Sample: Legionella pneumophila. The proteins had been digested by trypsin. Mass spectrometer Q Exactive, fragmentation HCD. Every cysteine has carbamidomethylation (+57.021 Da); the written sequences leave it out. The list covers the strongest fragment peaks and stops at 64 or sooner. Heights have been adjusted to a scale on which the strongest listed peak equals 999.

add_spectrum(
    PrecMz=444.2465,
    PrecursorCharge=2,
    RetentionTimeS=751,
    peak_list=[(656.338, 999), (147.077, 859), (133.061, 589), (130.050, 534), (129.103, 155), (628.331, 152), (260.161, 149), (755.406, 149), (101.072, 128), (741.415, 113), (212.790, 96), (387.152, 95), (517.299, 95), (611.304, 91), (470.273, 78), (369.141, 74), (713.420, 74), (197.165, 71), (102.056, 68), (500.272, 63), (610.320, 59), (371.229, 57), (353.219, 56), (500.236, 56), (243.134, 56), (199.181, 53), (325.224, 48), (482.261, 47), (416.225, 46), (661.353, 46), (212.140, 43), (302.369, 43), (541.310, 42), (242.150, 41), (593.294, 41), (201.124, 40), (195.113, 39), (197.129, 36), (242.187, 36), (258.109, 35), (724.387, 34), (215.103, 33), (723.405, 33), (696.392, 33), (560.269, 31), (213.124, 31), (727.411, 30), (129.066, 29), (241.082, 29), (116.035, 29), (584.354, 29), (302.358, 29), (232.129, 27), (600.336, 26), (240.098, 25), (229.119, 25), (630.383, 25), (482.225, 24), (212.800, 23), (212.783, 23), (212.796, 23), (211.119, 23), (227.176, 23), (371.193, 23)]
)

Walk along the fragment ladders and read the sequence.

Precursor (2+) at m/z 444.2465: neutral mass 886.478 Da.

Take a proton (1.007) as the start and read the b series from the N-terminus:
b2 242.187: +241.180 = a gap (could be K + L/I, in either order)
b3 371.229: +129.042 = E
b4 500.272: +129.043 = E
b5 628.331: +128.059 = Q
b6 741.415: +113.084 = L/I
Final b -> MH+ less water: 128.06 = Q

That gives {241.180}EEQLQ; these steps do not settle the rest. I and L are not distinguished.

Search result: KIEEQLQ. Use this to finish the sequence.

- KI: calculated 241.179, observed 241.180
Calculated mass 886.476 Da; observed 886.478 Da.

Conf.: confident, 99%
Peaks accounted for:
* 101.072 = Q immonium
* 102.056 = E immonium
* 129.066 = y1-H2O
* 130.050 = y1-NH3
* 147.077 = y1
* 242.150 = y2-H2O
* 242.187 = b2
* 243.134 = y2-NH3
* 260.161 = y2
* 353.219 = b3-H2O
* 369.141 = EEQ-H2O internal
* 371.193 = y3-NH3
* 371.229 = b3
* 387.152 = EEQ internal
* 482.261 = b4-H2O
* 500.236 = y4-NH3
* 500.272 = b4
* 600.336 = a5
* 610.320 = b5-H2O
* 611.304 = b5-NH3
* 628.331 = b5
* 713.420 = a6
* 723.405 = b6-H2O
* 724.387 = b6-NH3
* 741.415 = b6